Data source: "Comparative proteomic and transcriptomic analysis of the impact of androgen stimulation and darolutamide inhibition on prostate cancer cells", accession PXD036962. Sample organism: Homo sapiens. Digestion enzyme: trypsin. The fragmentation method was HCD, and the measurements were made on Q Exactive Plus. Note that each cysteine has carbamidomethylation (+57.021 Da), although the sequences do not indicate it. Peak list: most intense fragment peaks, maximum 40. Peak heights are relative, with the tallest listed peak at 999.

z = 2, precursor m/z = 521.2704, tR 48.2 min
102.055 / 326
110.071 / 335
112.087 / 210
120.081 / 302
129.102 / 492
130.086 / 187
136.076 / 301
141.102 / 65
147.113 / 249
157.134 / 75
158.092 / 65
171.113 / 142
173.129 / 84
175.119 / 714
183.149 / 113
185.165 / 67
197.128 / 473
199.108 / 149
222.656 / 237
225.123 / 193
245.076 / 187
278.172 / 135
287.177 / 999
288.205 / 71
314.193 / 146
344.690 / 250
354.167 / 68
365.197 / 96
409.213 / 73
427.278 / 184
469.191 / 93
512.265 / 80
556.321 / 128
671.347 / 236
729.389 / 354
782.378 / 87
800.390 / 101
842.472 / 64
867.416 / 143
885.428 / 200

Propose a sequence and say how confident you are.
#1 (pyro)-QLEDELRR | 0.98

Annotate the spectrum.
[(102.055, "immonium E"), (112.087, "immonium R-NH3"), (158.092, "y1-NH3"), (175.119, "y1"), (197.128, "a2"), (225.123, "b2"), (245.076, "int. ED"), (278.172, "y4-H2O++"), (287.177, "y4++"), (314.193, "y2-NH3"), (344.690, "y5++"), (354.167, "b3"), (409.213, "y6++"), (427.278, "y3-NH3"), (469.191, "b4"), (512.265, "precursor-H2O++"), (556.321, "y4-NH3"), (671.347, "y5-NH3"), (800.390, "y6-NH3"), (867.416, "b7")]

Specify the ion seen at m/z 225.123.
Ion: b2. m/z: 225.123. Corresponds to the first 2 residues (QL), charge 1+.

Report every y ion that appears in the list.
y1, y4, y5 and y6.

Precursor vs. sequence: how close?
Referenced to the computed m/z of 521.2698, the error is +1.1 ppm.